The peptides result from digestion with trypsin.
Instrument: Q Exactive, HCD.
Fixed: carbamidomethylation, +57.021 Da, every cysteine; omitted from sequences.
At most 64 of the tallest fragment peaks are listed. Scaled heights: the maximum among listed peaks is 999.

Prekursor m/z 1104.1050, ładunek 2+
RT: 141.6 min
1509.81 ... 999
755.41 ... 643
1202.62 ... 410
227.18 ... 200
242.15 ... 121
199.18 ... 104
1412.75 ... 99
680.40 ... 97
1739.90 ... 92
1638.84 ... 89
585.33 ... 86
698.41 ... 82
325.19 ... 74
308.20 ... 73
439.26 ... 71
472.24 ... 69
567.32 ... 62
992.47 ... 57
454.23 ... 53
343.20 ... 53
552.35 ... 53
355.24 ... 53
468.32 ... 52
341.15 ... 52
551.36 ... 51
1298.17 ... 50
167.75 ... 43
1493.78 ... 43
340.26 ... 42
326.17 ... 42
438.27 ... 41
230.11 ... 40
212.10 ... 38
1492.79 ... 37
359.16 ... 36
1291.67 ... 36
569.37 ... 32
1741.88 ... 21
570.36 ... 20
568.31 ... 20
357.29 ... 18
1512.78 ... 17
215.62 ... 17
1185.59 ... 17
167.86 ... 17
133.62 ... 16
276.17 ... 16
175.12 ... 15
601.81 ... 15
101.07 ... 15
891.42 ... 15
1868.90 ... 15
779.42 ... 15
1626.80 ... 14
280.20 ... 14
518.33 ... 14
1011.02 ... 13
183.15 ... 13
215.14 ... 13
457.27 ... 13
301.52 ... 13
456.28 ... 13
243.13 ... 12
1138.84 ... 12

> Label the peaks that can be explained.
imm. Q (101.07); y1 (175.12); a2 (199.18); QT-H2O internal (212.10); IT internal (215.14); b2 (227.18); QT internal (230.11); IQ internal (242.15); y2 (276.17); PPI internal (308.20); IQT-H2O internal (325.19); b3 (340.26); QTE-H2O internal (341.15); IQT internal (343.20); IIQ internal (355.24); QTE internal (359.16); IIQT internal (456.28); b4 (468.32); IQTE internal (472.24); PPIPI internal (518.33); b5-H2O (551.36); b5-NH3 (552.35); b5 (569.37); y11^2 (601.81); b6-H2O (680.40); b6 (698.41); y14^2 (755.41); y8 (891.42); y9 (992.47); y11-NH3 (1185.59); y11 (1202.62); y13 (1412.75); y14-NH3 (1492.79); y14-NH3 13C (1493.78); y14 (1509.81); y15 (1638.84); y16 (1739.90)

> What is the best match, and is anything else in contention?
IIIQTEPPIPITNNSSNVTR
Match probability: 99%
Not ruled out: none

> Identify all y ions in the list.
y1, y2, y8, y9, y11, y13, y14, y15 and y16.